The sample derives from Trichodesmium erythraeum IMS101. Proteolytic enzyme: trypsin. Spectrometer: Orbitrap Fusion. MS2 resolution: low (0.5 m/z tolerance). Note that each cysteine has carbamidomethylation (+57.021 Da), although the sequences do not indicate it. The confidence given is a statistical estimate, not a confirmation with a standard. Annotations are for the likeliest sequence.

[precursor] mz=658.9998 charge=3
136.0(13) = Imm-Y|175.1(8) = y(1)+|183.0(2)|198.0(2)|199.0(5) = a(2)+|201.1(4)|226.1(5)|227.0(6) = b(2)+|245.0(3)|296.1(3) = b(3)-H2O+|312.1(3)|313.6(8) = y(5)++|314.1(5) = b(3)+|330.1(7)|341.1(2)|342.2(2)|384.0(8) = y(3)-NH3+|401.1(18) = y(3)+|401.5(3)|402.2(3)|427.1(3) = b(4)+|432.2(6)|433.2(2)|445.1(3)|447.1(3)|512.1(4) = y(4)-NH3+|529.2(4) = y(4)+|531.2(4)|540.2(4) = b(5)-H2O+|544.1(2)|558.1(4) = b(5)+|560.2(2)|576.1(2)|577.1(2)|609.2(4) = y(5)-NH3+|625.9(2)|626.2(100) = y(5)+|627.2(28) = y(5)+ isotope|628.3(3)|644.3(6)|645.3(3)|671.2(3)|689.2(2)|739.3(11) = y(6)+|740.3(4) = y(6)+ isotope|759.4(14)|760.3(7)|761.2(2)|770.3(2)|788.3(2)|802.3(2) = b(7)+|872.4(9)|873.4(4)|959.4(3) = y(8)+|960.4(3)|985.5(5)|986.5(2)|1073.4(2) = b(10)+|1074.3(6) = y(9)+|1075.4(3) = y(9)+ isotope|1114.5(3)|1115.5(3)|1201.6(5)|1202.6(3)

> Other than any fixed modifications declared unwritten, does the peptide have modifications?
No modification to report.

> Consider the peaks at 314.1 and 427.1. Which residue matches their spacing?
The spacing comes out at 113.0. That corresponds to leucine or isoleucine (L/I), residue mass 113.1.

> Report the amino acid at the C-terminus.
R = arginine.

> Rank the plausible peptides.
ILSLMDEVDGYIPQPER (very strong)